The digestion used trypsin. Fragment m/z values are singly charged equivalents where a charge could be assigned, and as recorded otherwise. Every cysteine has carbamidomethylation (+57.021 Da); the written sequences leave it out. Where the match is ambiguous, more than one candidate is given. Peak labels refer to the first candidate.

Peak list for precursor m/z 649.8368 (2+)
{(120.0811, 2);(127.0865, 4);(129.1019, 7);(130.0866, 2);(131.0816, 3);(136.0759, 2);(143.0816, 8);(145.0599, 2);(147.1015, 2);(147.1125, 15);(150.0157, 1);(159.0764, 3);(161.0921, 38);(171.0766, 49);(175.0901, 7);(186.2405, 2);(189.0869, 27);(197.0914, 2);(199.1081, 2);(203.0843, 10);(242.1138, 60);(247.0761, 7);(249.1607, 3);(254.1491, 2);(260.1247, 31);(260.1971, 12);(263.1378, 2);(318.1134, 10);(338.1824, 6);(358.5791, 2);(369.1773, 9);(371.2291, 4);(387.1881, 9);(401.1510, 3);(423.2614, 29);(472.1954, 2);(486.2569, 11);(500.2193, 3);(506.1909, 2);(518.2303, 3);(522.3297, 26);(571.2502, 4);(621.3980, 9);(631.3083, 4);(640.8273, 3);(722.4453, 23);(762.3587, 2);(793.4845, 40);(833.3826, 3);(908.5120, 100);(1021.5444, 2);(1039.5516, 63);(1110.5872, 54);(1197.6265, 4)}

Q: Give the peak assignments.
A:
m/z 129.10: y(1)-H2O+
m/z 130.09: y(1)-NH3+
m/z 131.08: internal-SA-CO
m/z 136.08: immonium Y
m/z 147.11: y(1)+
m/z 159.08: internal-SA
m/z 161.09: a(2)+
m/z 171.08: b(2)-H2O+
m/z 175.09: internal-AM-CO
m/z 189.09: b(2)+
m/z 203.08: internal-AM
m/z 242.11: b(3)-H2O+
m/z 247.08: internal-MD
m/z 260.12: b(3)+
m/z 260.20: y(2)+
m/z 263.14: internal-VY
m/z 318.11: internal-AMD
m/z 371.23: internal-ATVV
m/z 387.19: internal-DATV
m/z 423.26: y(3)+
m/z 506.19: b(5)+
m/z 522.33: y(4)+
m/z 621.40: y(5)+
m/z 640.83: prec-H2O++
m/z 722.45: y(6)+
m/z 793.48: y(7)+
m/z 908.51: y(8)+
m/z 1021.54: y(9)-H2O+
m/z 1039.55: y(9)+
m/z 1110.59: y(10)+
m/z 1197.63: y(11)+

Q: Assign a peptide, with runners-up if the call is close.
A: TSAMDATVVYLK
Confidence: confident

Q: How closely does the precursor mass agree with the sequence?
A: Calculated m/z: 649.8367; error: +0.2 ppm.

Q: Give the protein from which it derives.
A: Uncharacterized protein LOC113499841 isoform X1 (LOC113499841, A0A7E5W6S0, Trichoplusia ni), residues 625 to 636.

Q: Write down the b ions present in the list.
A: b2, b3 and b5.